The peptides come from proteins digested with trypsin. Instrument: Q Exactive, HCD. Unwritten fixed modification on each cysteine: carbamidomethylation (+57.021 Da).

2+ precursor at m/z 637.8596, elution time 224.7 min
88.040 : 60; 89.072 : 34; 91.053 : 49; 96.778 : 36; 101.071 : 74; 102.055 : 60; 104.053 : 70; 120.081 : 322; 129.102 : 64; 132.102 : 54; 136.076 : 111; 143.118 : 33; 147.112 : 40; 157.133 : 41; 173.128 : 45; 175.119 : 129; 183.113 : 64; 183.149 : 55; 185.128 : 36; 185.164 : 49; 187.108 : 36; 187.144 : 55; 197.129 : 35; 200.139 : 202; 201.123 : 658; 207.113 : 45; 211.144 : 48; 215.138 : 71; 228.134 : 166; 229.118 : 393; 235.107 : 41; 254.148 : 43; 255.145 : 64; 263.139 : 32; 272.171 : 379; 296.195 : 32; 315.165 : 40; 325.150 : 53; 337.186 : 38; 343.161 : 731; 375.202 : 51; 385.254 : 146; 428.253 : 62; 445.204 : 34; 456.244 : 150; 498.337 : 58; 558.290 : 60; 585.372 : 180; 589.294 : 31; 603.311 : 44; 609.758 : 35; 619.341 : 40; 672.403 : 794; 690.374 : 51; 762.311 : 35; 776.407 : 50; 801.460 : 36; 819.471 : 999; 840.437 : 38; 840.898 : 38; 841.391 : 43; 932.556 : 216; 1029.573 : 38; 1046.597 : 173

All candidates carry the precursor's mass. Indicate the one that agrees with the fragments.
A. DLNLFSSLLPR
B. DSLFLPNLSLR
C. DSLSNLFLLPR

(A)
Matched b and y ions per candidate: 13 for A, 1 for B and 4 for C.

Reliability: 0.99
Peak assignments: 175.119 (y1+), 272.171 (y2+), 385.254 (y3+), 498.337 (y4+), 585.372 (y5+), 672.403 (y6+), 819.471 (y7+), 932.556 (y8+), 1046.597 (y9+), 229.118 (b2+), 343.161 (b3+), 456.244 (b4+), 603.311 (b5+), 255.145 (y2-NH3+), 801.460 (y7-H2O+), 1029.573 (y9-NH3+), 325.150 (b3-H2O+), 88.040 (a1+), 201.123 (a2+), 315.165 (a3+), 428.253 (a4+), 183.149 (internal LP-CO), 200.139 (internal LN-CO), 207.113 (internal FS-CO), 211.144 (internal LP), 228.134 (internal LN), 235.107 (internal FS), 375.202 (internal NLF), 120.081 (Imm-F)